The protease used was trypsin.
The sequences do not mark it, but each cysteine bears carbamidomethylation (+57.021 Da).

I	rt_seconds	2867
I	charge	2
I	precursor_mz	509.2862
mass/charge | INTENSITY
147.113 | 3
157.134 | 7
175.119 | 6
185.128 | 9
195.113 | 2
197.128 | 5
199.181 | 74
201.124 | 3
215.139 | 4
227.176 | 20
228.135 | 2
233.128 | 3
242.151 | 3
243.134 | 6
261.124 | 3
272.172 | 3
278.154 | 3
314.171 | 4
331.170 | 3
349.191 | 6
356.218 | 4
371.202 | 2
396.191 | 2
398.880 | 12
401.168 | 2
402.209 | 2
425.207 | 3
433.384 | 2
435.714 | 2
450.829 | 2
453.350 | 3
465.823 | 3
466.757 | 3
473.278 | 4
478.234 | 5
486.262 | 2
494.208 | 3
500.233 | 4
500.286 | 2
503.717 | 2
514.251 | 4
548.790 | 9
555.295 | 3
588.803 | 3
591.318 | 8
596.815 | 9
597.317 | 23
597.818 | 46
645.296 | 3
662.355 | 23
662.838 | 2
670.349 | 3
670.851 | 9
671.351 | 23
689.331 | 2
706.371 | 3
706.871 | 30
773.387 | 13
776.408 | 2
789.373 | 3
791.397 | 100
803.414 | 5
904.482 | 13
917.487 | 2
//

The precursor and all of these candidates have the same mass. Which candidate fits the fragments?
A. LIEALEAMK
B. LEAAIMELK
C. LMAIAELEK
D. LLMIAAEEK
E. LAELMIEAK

Candidate A.

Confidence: 99%
Marked peaks:
mz,ion
147.113,y_1
157.134,internal AL-CO
185.128,internal AL
199.181,a_2
215.139,internal IE-CO
227.176,b_2
243.134,internal IE
261.124,y_2-NH3
278.154,y_2
314.171,internal IEA
349.191,y_3
356.218,b_3
478.234,y_4
500.286,precursor-H2O++
591.318,y_5
662.355,y_6
773.387,y_7-H2O
791.397,y_7
904.482,y_8